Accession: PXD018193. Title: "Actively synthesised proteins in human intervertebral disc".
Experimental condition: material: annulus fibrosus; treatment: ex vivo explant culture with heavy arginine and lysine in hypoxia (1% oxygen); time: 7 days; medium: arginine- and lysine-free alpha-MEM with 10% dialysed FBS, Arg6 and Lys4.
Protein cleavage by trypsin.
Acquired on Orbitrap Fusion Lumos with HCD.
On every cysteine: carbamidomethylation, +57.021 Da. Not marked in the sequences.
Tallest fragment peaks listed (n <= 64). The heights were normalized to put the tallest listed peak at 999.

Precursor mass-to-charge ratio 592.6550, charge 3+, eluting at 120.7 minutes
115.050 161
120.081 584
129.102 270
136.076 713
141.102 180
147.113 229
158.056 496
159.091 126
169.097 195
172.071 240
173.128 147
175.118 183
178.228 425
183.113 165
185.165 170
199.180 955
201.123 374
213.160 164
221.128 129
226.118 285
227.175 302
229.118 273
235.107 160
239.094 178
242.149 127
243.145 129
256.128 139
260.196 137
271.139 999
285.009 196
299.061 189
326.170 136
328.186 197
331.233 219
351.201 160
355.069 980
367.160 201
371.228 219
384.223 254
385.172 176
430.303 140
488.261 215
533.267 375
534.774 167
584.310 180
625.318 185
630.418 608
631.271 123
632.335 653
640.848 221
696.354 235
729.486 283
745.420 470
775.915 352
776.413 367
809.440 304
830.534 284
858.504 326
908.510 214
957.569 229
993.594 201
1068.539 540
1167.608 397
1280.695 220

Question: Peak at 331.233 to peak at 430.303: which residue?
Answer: A gap of 99.070 fits valine (V), residue mass 99.068.

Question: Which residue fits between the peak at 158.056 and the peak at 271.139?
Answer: Spacing 113.083 -> leucine or isoleucine (L/I), residue mass 113.084.

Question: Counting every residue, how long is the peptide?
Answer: It has 16 residues.

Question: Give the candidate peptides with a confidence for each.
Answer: [Carbamyl]-NLQPASEYTVSLVAIK - high, 90%

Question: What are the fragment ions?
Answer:
271.139 → b(2)
136.076 → imm Y
630.418 → y(6)
158.056 → b(1)
830.534 → y(8)
729.486 → y(7)
129.102 → y(1)-H2O
147.113 → y(1)
1280.695 → y(12)
331.233 → y(3)
371.228 → internal SLVA
993.594 → y(9)
385.172 → internal PASE
430.303 → y(4)
256.128 → internal PAS
260.196 → y(2)
243.145 → a(2)